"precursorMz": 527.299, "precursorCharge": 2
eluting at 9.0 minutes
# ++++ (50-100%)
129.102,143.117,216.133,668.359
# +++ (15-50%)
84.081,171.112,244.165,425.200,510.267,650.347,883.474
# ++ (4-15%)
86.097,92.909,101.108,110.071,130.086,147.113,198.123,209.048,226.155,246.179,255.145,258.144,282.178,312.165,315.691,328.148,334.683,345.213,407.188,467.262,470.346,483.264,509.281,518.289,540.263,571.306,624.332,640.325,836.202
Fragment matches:
147.113,y1
244.165,y2
345.213,y3
571.306,y5
668.359,y6
334.683,y6^2
171.112,b2
258.144,b3
129.102,y1-H2O
130.086,y1-NH3
226.155,y2-H2O
650.347,y6-H2O
483.264,y9-NH3^2
143.117,a2
518.289,parent-H2O^2
198.123,internal-SK-H2O
216.133,internal-SK
328.148,internal-PET
425.200,internal-PPET
84.081,K-NH3 immonium
101.108,K immonium
Top hit: AVSKPPETPK (prob. 99%)
Modifications: none | Elemental formula: C47H80N12O15 | Theoretical neutral mass: 1052.5866 Da | Share of listed intensity explained: 80% | Neutral mass: 1052.583 Da | Order not fixed by the main ion series: A1-V2, P6-E7

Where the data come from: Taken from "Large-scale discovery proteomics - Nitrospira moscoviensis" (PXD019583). Biological source: Nitrospira moscoviensis. The sample: run type: fraction series; strain: M-1; genome: NZ_CP011801.1; material: cells; medium: NOB mineral salts medium with nitrite; setting: membrane bioreactor, steady state; extract: soluble protein fraction, high pH reversed-phase fractionated; fraction: high pH fraction 2. The peptides come from proteins digested with trypsin. Measured on Q Exactive.